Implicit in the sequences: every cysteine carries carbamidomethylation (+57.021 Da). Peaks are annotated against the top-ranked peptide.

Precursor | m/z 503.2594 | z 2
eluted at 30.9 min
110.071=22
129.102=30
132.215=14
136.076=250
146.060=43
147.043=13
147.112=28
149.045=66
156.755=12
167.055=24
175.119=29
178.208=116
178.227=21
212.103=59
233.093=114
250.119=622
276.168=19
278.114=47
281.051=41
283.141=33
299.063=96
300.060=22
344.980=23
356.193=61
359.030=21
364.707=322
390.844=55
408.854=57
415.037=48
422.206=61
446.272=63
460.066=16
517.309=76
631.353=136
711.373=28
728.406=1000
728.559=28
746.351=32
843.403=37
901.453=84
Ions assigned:
ion	m/z
y1 +R	175.119
y2 +T	276.168
y4 +GL	446.272
y5 +A	517.309
y6 +N	631.353
y7 +P	728.406
y7²⁺	364.707
b2 +NY	278.114
y7-NH3	711.373
y7-NH3²⁺	356.193
a2	250.119
int. PN	212.103
int. PNA	283.141
immonium Y	136.076
Potential peptides:
#1 NYPNAGLTR	99%
Chemical formula: C43H68N14O14 | Precursor error: +0.3 ppm | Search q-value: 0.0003 | Residues whose order the peaks leave open: N1-Y2, G6-L7

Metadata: Organism: Macaca mulatta. Conditions of this sample: material: depleted plasma; health: cortical injury of primary motor cortex; time: 14 days after injury (before second infusion). For digestion, trypsin was used. These are HCD spectra acquired on Orbitrap Fusion Lumos.